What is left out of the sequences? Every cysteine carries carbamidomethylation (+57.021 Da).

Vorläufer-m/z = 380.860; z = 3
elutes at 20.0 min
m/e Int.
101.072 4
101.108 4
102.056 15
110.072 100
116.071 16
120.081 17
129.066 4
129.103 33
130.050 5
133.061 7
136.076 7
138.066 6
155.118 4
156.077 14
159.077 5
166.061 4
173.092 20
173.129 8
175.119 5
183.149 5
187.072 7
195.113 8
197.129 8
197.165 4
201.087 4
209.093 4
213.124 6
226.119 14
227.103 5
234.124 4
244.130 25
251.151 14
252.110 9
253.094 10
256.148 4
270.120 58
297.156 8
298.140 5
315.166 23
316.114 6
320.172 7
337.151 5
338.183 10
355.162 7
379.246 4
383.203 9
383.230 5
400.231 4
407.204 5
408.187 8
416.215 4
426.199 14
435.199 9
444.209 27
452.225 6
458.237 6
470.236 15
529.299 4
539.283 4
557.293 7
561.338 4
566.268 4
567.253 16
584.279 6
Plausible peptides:
1) KDAELNSLHN - 99%
PTMs: none
Share of listed intensity explained: 68%
Cleavages seen: 8 of 9
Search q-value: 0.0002
Measured neutral mass: 1139.558 Da
Stretches of unproven order: K1-D2
Peaks accounted for: 110.072: imm H; 270.120: y2; 444.209: b4; 244.130: b2; 315.166: b3; 173.092: internal AE-CO; 567.253: y5-NH3; 102.056: imm E; 470.236: y4; 226.119: b2-H2O; 426.199: b4-H2O; 251.151: internal LH; 338.183: internal SLH; 253.094: y2-NH3; 252.110: y2-H2O; 383.203: y3; 297.156: b3-H2O; 187.072: internal DA; 320.172: internal SLH-H2O; 557.293: b5; 133.061: y1; 584.279: y5; 316.114: internal DAE; 452.225: y4-H2O; 227.103: b2-NH3; 298.140: b3-NH3; 159.077: internal DA-CO; 101.108: a1; 529.299: a5; 201.087: internal AE; 539.283: b5-H2O; 416.215: a4; 566.268: y5-H2O

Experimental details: In terms of species, the sample is from Macrostomum lignano. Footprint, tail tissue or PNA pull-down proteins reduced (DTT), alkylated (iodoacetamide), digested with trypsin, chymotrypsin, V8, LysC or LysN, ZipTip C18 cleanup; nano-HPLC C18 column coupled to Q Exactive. Recorded for this sample: strain: DV1; material: tail tissue; extract: deglycosylated. The sample was digested using Lys-N. Mass spectrometer: Q Exactive. Fragmentation method: HCD.